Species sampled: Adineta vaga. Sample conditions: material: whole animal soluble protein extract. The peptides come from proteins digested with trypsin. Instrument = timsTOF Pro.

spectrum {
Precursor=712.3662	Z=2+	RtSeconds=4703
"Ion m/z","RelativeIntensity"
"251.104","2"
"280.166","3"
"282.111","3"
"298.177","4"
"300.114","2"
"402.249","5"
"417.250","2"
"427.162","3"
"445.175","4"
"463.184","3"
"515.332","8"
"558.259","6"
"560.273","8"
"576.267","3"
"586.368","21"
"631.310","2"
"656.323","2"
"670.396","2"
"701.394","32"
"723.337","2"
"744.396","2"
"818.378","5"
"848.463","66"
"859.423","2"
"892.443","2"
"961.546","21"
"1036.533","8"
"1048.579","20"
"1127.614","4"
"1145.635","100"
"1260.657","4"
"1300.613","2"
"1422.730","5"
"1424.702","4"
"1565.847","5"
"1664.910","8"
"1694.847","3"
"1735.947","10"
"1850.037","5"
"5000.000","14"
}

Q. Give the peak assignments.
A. 402.249 = y3 | 515.332 = y4 | 586.368 = y5 | 701.394 = y6 | 848.463 = y7 | 961.546 = y8 | 1048.579 = y9 | 1145.635 = y10 | 1260.657 = y11 | 463.184 = b4 | 576.267 = b5 | 723.337 = b6 | 1127.614 = y10-H2O | 445.175 = b4-H2O | 558.259 = b5-H2O | 251.104 = a2 | 280.166 = internal PSI-H2O | 298.177 = internal PSI | 560.273 = internal PSIFD | 631.310 = internal PSIFDA

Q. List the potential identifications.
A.
  YDPSIFDALVQR (confidence 0.99)